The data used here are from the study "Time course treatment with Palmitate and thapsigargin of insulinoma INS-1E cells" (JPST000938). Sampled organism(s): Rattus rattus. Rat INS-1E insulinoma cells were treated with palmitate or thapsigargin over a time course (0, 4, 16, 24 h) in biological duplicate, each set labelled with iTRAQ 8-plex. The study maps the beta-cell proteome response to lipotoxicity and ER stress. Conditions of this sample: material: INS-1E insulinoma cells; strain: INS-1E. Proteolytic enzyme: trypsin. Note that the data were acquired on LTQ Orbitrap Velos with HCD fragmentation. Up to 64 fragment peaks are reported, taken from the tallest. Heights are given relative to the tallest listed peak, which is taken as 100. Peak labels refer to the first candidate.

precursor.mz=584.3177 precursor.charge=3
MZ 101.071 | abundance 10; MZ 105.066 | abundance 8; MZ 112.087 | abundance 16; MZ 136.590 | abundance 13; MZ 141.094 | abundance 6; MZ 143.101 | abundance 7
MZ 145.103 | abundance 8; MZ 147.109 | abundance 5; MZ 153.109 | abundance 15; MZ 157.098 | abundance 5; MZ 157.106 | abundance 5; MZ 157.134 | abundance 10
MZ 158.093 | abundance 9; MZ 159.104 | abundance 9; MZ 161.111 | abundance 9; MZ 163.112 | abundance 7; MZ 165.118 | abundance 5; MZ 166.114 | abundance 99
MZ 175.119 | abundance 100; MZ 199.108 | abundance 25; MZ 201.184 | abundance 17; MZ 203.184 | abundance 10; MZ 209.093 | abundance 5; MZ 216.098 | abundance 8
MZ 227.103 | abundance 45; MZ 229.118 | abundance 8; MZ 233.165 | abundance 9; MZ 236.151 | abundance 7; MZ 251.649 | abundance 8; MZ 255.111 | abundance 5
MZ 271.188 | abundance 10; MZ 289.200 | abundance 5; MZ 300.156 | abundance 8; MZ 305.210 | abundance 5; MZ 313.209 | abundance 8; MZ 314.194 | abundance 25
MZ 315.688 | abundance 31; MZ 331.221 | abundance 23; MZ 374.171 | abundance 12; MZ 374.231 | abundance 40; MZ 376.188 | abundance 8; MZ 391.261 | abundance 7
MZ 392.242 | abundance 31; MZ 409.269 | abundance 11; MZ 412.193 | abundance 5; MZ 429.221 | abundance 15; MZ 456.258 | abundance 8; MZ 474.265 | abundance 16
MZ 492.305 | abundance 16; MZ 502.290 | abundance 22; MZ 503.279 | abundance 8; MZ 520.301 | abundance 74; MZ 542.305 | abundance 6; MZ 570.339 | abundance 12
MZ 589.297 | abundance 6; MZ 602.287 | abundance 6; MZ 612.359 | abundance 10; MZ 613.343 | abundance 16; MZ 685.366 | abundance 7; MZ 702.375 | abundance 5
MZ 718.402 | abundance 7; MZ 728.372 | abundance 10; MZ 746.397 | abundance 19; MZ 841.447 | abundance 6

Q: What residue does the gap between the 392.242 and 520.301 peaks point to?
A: The gap amounts to 128.059; the matching residue is glutamine (Q) at residue mass 128.059.

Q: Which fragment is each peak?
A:
  175.119 y1 +R
  331.221 y2 +R
  166.114 y2++
  315.688 y5++ +AID
  503.279 y8++ +FLD
  392.242 b1 +(+304.21)-S
  520.301 b2 +Q
  746.397 b4 +PE
  157.106 y1-H2O
  158.093 y1-NH3
  313.209 y2-H2O
  314.194 y2-NH3
  429.221 y3-NH3
  542.305 y4-NH3
  612.359 y5-H2O
  613.343 y5-NH3
  841.447 y7-NH3
  502.290 b2-H2O
  492.305 a2
  718.402 a4
  199.108 int. PE-CO
  209.093 int. PE-H2O
  227.103 int. PE
  229.118 int. LD
  300.156 int. LDA
  374.171 int. PEF
  376.188 int. FLD
  456.258 int. AIDR
  602.287 int. PEFLD
  101.071 Q immonium
  112.087 R-NH3 immonium
  305.210 cleaved tag

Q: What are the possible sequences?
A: (+304.21)-SQPEFLDAIDRR
Chance of being right: 0.99

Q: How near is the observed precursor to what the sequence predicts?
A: Taking 584.3178 as the calculated m/z, the error equals -0.2 ppm.